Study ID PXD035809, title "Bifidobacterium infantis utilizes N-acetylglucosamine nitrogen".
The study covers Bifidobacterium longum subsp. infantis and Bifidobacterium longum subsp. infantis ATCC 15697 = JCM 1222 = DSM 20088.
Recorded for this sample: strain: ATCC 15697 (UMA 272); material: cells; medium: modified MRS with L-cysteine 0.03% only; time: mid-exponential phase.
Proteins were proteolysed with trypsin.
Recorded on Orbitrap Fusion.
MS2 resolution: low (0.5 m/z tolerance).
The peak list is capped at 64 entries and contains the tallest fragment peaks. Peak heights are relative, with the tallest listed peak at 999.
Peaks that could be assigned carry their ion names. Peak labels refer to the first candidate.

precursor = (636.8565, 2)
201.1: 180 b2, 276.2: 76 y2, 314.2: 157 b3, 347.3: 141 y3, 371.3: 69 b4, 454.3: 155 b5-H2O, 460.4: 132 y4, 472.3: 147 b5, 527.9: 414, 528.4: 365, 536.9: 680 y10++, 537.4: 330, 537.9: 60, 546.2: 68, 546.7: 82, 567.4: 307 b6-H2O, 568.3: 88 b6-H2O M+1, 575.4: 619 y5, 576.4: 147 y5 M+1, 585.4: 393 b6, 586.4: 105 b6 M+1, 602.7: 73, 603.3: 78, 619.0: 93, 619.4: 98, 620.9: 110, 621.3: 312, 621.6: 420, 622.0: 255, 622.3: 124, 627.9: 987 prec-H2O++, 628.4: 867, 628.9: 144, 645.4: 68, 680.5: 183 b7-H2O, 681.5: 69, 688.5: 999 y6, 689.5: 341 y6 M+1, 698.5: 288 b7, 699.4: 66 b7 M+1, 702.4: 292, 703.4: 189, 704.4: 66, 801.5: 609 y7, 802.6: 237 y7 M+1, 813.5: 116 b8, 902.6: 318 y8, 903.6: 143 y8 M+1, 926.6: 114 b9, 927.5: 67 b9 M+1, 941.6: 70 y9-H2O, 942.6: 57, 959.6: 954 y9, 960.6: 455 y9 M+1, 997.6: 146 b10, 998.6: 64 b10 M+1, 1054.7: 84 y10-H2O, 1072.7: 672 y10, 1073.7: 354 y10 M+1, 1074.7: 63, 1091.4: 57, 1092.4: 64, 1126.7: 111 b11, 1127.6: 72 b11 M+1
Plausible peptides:
1) AELGTLLDLAEK 0.99
Modifications: none | Formula: C56H97N13O20 | Monoisotopic mass: 1271.6973 Da | Share of listed intensity explained: 69% | Cleavages seen: 10 of 11 | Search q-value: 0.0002 | Protein match: Ribonuclease PH (rph, Q8G7I0) | Residues: 221-232 | Order not fixed by the main ion series: A1-E2